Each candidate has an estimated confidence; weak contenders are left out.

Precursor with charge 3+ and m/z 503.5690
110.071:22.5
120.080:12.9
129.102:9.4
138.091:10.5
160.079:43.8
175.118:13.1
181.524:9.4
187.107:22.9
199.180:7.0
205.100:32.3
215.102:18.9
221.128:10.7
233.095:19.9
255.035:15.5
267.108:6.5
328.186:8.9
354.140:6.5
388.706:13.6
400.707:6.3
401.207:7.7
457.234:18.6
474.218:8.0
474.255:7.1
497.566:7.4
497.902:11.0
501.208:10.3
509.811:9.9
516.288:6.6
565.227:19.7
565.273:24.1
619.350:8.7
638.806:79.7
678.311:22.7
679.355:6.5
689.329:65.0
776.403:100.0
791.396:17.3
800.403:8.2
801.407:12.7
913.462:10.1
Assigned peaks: 110.071 is imm. H, 120.080 is imm. F, 175.118 is y1, 205.100 is a2, 233.095 is b2, 267.108 is internal-EH, 354.140 is internal-SEH, 388.706 is y6++, 457.234 is y7++, 497.566 is p-H2O+++, 497.902 is p-H2O+++ iso1, 501.208 is internal-FSEH, 516.288 is y4, 565.273 is y9++, 638.806 is y10++, 679.355 is y5, 689.329 is y11++, 776.403 is y6, 913.462 is y7
Leading candidate: MTFSEHPYNNLR
Confidence: 99%
Mods: none; Theoretical neutral mass: 1507.6878 Da; Precursor mass error: -1.7 ppm; Bonds covered: 8 of 11; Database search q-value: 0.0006; Neutral mass: 1507.685 Da; Stretches of unproven order: S4-E5, N9-L11

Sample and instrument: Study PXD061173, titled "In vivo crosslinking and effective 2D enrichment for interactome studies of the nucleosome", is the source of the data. Sample origin: Homo sapiens. Sample conditions: strain: K562; material: whole cells; treatment: in vivo crosslinking with DSBSO; dose: 2 mM DSBSO; extract: DBCO bead affinity enrichment of crosslinked peptides, size exclusion fractionation; fraction: SEC fraction 10. Enzymatic digestion was performed using trypsin. The instrument was Orbitrap Eclipse, and the fragmentation method was HCD.